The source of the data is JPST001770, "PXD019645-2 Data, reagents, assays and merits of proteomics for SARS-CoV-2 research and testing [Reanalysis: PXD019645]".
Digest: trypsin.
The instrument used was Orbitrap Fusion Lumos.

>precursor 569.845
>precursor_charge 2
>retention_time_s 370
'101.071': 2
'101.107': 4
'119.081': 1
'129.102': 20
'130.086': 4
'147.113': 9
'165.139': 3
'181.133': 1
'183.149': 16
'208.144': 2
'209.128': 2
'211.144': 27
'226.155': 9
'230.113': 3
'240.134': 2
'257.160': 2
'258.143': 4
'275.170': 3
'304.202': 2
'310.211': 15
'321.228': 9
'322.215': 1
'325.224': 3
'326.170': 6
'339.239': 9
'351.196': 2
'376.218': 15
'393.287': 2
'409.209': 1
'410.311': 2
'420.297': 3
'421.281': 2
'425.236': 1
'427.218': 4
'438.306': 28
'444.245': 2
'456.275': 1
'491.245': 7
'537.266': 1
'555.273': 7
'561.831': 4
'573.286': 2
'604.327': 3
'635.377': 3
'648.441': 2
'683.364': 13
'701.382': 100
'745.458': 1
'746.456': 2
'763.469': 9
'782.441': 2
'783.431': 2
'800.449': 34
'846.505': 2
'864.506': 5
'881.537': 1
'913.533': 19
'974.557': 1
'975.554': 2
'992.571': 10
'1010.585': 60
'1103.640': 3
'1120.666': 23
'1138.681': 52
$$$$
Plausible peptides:
#1 KPIVPLDTQK 99%
Bonds covered: 9 of 9 | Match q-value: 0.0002 | Precursor neutral mass: 1137.675 Da
Ion assignments: 101.071 is imm. Q, 101.107 is a1, 129.102 is y1-H2O, 130.086 is y1-NH3, 147.113 is y1, 183.149 is int(PI-CO), 208.144 is b2-H2O, 209.128 is b2-NH3, 211.144 is int(PI), 226.155 is b2, 230.113 is int(TQ), 257.160 is y2-H2O, 258.143 is y2-NH3, 275.170 is y2, 310.211 is int(PIV), 321.228 is b3-H2O, 322.215 is b3-NH3, 326.170 is int(PLD), 339.239 is b3, 351.196 is y6²⁺, 376.218 is y3, 410.311 is a4, 420.297 is b4-H2O, 421.281 is b4-NH3, 425.236 is int(VPLD), 427.218 is int(PLDT), 438.306 is b4, 491.245 is y4, 555.273 is int(PLDTQ), 604.327 is y5, 635.377 is int(PIVPLD), 648.441 is b6, 683.364 is y6-H2O, 701.382 is y6, 745.458 is b7-H2O, 763.469 is b7, 782.441 is y7-H2O, 800.449 is y7, 846.505 is b8-H2O, 913.533 is y8, 974.557 is b9-H2O, 975.554 is b9-NH3, 992.571 is b9, 1010.585 is y9, 1138.681 is prec